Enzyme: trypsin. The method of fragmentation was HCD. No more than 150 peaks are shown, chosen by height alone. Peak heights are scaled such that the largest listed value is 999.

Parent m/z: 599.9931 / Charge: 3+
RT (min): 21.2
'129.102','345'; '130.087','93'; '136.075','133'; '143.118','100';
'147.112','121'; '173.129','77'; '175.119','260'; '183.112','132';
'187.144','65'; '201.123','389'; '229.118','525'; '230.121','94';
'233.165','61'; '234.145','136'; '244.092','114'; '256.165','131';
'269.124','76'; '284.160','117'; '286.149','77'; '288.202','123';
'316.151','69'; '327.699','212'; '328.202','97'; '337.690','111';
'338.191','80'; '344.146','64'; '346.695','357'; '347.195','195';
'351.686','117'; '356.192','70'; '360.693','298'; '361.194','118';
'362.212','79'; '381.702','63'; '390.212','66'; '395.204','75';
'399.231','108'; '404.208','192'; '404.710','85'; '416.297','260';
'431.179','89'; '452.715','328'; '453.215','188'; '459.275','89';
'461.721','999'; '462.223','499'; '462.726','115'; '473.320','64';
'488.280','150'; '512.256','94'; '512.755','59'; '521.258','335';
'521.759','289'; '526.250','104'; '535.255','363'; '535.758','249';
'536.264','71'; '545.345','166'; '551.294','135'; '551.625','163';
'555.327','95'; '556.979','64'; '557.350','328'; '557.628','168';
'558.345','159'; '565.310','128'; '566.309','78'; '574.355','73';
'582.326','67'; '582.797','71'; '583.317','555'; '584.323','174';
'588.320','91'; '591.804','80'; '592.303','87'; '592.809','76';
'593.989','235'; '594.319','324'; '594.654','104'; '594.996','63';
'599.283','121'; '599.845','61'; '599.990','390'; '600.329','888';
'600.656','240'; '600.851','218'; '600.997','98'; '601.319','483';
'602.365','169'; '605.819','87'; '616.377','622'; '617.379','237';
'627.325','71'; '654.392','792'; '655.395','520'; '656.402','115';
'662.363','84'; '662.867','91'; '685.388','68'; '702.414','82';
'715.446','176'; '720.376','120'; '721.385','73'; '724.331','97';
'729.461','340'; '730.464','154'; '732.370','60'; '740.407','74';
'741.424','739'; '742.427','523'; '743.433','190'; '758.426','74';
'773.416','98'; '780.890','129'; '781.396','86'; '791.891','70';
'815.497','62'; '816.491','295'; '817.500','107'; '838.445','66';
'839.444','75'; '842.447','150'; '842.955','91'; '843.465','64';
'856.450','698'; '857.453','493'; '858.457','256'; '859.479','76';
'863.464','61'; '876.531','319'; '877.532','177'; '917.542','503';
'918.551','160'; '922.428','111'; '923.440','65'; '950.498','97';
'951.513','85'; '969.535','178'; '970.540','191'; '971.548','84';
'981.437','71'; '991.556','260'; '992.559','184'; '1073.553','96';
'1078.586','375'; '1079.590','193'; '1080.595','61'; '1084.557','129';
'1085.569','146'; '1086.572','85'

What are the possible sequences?
ERLPSHSDFLAELRK (99%)

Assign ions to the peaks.
461.721: b8++; 616.377: y5+; 583.317: b5+; 462.223: b8++ isotope; 599.990: prec+++; 1078.586: y9+; 535.255: b9++; 129.102: y1-H2O+; 729.461: y6+; 452.715: b8-H2O++; 594.319: prec-NH3+++; 876.531: y7+; 360.693: b6++; 416.297: y3+; 991.556: y8+; 535.758: b9++ isotope; 617.379: y5+ isotope; 593.989: prec-H2O+++; 1079.590: y9+ isotope; 404.208: b7++; 453.215: b8-H2O++ isotope; 992.559: y8+ isotope; 877.532: y7+ isotope; 584.323: b5+ isotope; 545.345: y4+; 730.464: y6+ isotope; 565.310: b5-H2O+; 147.112: y1+; 720.376: b6+; 361.194: b6++ isotope; 351.686: b6-H2O++; 462.726: b8++ 2nd isotope; 922.428: b8+; 399.231: b3+; 594.654: prec-NH3+++ isotope; 526.250: b9-H2O++; 555.327: a5+; 130.087: y1-NH3+; 592.303: b10++ isotope; 404.710: b7++ isotope; 591.804: b10++; 566.309: b5-H2O+ isotope; 286.149: b2+; 592.809: b10++ 2nd isotope; 269.124: b2-NH3+; 395.204: b7-H2O++; 721.385: b6+ isotope; 582.797: b10-H2O++; 536.264: b9++ 2nd isotope; 556.979: y14+++; 1080.595: y9+ 2nd isotope